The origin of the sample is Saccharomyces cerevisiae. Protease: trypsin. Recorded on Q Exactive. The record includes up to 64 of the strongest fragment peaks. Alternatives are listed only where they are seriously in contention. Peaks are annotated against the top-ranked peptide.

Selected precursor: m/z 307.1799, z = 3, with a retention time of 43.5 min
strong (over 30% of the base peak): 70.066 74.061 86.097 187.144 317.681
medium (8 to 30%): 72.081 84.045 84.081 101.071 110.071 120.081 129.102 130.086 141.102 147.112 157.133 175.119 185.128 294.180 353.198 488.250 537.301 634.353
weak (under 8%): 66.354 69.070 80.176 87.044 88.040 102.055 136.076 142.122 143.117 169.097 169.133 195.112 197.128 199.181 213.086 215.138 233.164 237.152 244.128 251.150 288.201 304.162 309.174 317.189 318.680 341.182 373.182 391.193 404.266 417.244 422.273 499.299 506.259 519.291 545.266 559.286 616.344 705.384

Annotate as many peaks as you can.
imm(P)	70.066
y1 2+	74.061
imm(K-NH3)	84.081
imm(L/I)	86.097
imm(D)	88.040
imm(F)	120.081
y1-H2O	129.102
y1-NH3	130.086
internal AP-CO	141.102
y1	147.112
internal IA-CO	157.133
internal AP	169.097
internal IA	185.128
a2	187.144
b2-H2O	197.128
internal PD	213.086
b2	215.138
internal DK	244.128
y2	294.180
y5 2+	317.681
internal PDK	341.182
y6 2+	353.198
internal DKF	391.193
y3-H2O	404.266
y3	422.273
internal PDKF	488.250
y4-H2O	519.291
y4	537.301
y5-H2O	616.344
y5	634.353
y6	705.384

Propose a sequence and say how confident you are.
TIAPDKFK
Match confidence: high

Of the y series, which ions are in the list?
y1, y2, y3, y4, y5 and y6.

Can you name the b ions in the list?
b2.

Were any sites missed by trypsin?
Yes, 1: after K6.